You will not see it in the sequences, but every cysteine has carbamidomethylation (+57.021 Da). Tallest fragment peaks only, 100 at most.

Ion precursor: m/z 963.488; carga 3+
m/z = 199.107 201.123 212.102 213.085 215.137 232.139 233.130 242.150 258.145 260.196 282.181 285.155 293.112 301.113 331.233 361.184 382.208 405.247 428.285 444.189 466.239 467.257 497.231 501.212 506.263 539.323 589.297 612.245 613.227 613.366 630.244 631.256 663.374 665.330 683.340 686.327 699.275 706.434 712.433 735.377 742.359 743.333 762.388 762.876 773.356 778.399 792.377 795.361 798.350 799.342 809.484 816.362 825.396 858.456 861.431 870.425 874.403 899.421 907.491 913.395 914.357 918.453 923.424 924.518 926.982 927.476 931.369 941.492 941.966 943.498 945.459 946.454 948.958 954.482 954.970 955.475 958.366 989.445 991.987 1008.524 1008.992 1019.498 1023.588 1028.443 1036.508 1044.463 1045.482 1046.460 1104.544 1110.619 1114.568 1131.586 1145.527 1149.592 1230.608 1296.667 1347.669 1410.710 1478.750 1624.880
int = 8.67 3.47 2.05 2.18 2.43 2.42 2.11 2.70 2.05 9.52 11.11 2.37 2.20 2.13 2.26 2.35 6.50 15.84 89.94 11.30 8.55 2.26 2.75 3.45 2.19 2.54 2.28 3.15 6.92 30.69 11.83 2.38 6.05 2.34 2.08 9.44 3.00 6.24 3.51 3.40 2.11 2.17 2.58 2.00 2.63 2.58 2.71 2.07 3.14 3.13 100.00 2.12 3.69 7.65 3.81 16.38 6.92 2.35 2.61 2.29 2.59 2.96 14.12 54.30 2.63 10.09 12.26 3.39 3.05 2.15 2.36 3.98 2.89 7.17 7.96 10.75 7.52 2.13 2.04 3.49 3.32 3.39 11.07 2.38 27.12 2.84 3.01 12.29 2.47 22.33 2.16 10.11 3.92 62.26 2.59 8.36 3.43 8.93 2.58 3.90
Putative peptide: KTEFTQGMILPTMNGESVDPVGQPALK
Reliability: 0.99
Calculated monoisotopic mass: 2887.4460 Da; Matched intensity: 69%; Bonds covered: 18 of 26; Source protein: Activator of 90 kDa heat shock protein ATPase homolog 1 (AHSA1, O95433); Organism: Homo sapiens
Peaks accounted for: PT internal = 199.107; DP internal = 213.085; y2 = 260.196; PAL internal = 282.181; VGQ internal = 285.155; NGE internal = 301.113; y3 = 331.233; PVGQ internal = 382.208; y8(2+) = 405.247; y4 = 428.285; PTMN internal = 444.189; PTMNG internal = 501.212; b4 = 506.263; y5-NH3 = 539.323; b5-H2O = 589.297; y6 = 613.366; y7 = 712.433; b6 = 735.377; y15-H2O(2+) = 762.388; y15-NH3(2+) = 762.876; b7 = 792.377; y8 = 809.484; b15(2+) = 825.396; y17-H2O(2+) = 861.431; y17(2+) = 870.425; y9-NH3 = 907.491; y18-NH3(2+) = 918.453; b8 = 923.424; y9 = 924.518; y18(2+) = 926.982; b9-NH3 = 1019.498; y10 = 1023.588; b9 = 1036.508; y11 = 1110.619; b10-H2O = 1131.586; b10 = 1149.592; y13 = 1296.667; y14 = 1410.710; b13 = 1478.750

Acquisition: Organism: Homo sapiens. Experimental condition: material: glioblastoma cell line cells. Fragmentation type: HCD.